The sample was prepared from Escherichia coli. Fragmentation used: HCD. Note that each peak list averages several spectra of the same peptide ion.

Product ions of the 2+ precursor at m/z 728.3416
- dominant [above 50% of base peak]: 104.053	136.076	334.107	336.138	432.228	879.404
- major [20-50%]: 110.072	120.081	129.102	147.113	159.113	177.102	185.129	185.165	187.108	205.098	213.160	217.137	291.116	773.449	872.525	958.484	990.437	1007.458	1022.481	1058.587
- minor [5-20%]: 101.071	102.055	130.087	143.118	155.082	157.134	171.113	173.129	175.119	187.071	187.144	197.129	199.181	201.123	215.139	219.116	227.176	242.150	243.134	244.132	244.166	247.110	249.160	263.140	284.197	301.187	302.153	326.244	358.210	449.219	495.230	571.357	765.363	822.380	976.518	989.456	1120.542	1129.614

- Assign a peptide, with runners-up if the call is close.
  GFMIQGGGFEPGMK
Confidence in the match: 99%

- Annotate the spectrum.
  101.071  Imm-Q
102.055  Imm-E
104.053  Imm-M
120.081  Imm-F
129.102  y1-H2O
130.087  y1-NH3
147.113  y1
177.102  a2
205.098  b2
336.138  b3
432.228  y4
449.219  b4
495.230  y10-H2O++
765.363  y7
822.380  y8
879.404  y9
989.456  y10-H2O
990.437  y10-NH3
1007.458  y10
1120.542  y11